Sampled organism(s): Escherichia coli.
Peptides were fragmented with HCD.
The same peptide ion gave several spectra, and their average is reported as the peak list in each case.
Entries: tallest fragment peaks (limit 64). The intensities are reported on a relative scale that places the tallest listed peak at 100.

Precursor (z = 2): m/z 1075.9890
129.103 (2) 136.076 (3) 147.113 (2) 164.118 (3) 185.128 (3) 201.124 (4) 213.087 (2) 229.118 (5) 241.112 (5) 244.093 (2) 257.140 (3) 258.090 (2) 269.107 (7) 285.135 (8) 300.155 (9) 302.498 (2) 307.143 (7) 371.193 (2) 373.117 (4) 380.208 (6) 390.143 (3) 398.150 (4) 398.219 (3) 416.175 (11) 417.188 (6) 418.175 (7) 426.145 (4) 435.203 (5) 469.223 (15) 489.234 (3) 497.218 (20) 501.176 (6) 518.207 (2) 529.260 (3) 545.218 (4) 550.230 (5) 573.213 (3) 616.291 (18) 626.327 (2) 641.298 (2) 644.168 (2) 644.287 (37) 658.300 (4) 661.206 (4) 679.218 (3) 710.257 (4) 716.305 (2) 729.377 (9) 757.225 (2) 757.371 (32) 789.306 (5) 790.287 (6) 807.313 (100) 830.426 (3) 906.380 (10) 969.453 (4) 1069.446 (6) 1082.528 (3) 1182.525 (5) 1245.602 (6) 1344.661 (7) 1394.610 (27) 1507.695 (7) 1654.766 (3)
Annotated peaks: 147.113 y1, 307.143 y2, 435.203 y3, 550.230 y4, 710.257 y5, 807.313 y6, 906.380 y7, 1069.446 y8, 1182.525 y9, 1394.610 y11, 1507.695 y12, 1654.766 y13, 229.118 b2, 497.218 b4, 644.287 b5, 757.371 b6, 969.453 b8, 1082.528 b9, 1245.602 b10, 1344.661 b11, 129.103 y1-H2O, 417.188 y3-H2O, 418.175 y3-NH3, 789.306 y6-H2O, 790.287 y6-NH3, 201.124 a2, 469.223 a4, 616.291 a5, 729.377 a6, 213.087 int. PD, 241.112 int. MH-CO, 244.093 int. DQ, 257.140 int. HF-CO, 258.090 int. PC(+57.02), 269.107 int. MH, 285.135 int. HF, 373.117 int. PC(+57.02)D, 398.150 int. EMH, 398.219 int. HFL, 416.175 int. MHF, 489.234 int. PDIY, 501.176 int. PC(+57.02)DQ, 529.260 int. MHFL, 545.218 int. EMHF, 661.206 int. PC(+57.02)DQC(+57.02), 136.076 imm. Y
Candidate sequences:
* VEMHFLPDIYVPC(+57.02)DQC(+57.02)K, probability 99%
Mods: carbamidomethylation on C13 and carbamidomethylation on C16 | Theoretical neutral mass: 2149.9635 Da | Cleavages seen: 13 of 16 | Source protein: UvrABC system protein A (uvrA, P0A698) | Position in protein: 751-767 | Order not shown by the fragments: V1-E2, M3-H4, P7-D8